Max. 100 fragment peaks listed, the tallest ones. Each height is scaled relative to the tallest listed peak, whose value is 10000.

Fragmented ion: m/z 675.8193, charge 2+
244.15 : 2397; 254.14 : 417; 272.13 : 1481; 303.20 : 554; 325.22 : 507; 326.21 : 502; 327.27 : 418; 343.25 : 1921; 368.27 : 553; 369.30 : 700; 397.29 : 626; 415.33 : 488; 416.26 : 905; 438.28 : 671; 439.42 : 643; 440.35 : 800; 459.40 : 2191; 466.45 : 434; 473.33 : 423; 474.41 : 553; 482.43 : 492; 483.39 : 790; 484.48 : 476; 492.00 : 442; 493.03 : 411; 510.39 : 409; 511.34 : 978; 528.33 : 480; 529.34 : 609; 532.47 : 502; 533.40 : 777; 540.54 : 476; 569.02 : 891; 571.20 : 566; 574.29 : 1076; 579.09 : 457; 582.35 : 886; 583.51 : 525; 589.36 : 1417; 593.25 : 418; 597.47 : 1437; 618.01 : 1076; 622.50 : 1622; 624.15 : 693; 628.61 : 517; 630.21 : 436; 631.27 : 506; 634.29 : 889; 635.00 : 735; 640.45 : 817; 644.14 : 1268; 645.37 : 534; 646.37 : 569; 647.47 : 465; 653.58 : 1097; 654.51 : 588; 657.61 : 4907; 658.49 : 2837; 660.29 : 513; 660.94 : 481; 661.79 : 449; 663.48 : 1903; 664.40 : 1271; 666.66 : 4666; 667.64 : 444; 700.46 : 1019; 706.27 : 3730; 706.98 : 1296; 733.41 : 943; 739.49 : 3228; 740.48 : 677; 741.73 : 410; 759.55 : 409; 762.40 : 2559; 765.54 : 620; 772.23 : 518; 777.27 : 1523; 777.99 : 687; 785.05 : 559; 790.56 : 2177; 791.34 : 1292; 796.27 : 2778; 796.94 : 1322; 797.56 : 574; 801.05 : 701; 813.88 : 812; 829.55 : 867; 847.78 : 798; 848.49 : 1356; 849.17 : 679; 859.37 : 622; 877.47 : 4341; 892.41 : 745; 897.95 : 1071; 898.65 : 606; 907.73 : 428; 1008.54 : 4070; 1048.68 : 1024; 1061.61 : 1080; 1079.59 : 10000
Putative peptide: (+57.02)-TIAMDSTDGVQR
ID confidence: about even, 40%
Neutral mass: 1349.624 Da
Explained peaks:
a2 244.15
b2-H2O 254.14
b2 272.13
y2 303.20
b3-H2O 325.22
b3 343.25
y4 459.40
b4 474.41
y5 574.29
b5 589.36
precursor-H2O++ 666.66
y7 762.40
b7 777.27
y8-H2O 859.37
y8 877.47
b8 892.41
y9 1008.54
y10 1079.59

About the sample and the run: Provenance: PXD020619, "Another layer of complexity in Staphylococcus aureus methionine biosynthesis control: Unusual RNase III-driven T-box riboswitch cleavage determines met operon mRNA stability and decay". The sample analysed here came from Staphylococcus aureus subsp. aureus str. Newman. The peptides result from digestion with trypsin. The data were collected using CID fragmentation. Fragment tolerance: 0.5 m/z.